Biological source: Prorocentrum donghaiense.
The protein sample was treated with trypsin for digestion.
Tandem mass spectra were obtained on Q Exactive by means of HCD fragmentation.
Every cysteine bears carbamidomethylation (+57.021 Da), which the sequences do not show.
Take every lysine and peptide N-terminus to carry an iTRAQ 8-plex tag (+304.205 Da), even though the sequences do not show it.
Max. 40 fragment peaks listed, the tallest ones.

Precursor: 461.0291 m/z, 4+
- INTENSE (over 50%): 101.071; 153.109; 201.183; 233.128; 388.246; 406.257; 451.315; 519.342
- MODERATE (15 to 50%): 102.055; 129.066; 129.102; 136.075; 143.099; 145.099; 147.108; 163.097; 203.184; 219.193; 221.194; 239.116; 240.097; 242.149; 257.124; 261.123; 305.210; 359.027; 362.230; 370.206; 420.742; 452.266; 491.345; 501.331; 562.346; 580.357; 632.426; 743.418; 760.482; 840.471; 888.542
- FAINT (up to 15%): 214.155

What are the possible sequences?
1) TLLQQLPYEK (confidence 0.99)

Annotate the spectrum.
451.315 is y(1) +K; 580.357 is y(2) +E; 743.418 is y(3) +Y; 840.471 is y(4) +P; 420.742 is y(4)++; 406.257 is b(1) +T; 519.342 is b(2) +L; 632.426 is b(3) +L; 760.482 is b(4) +Q; 888.542 is b(5) +Q; 562.346 is y(2)-H2O; 501.331 is b(2)-H2O; 491.345 is a(2); 214.155 is internal LQ-CO; 233.128 is internal PY-CO; 242.149 is internal LQ; 257.124 is internal QQ; 261.123 is internal PY; 370.206 is internal LQQ; 101.071 is Imm-Q; 102.055 is Imm-E; 136.075 is Imm-Y; 305.210 is cleaved tag

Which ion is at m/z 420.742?
The peak at m/z 420.742 is assigned to y(4)++, which represents the last 4 residues (PYEK), charge 2+.

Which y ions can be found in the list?
y1, y2, y3 and y4.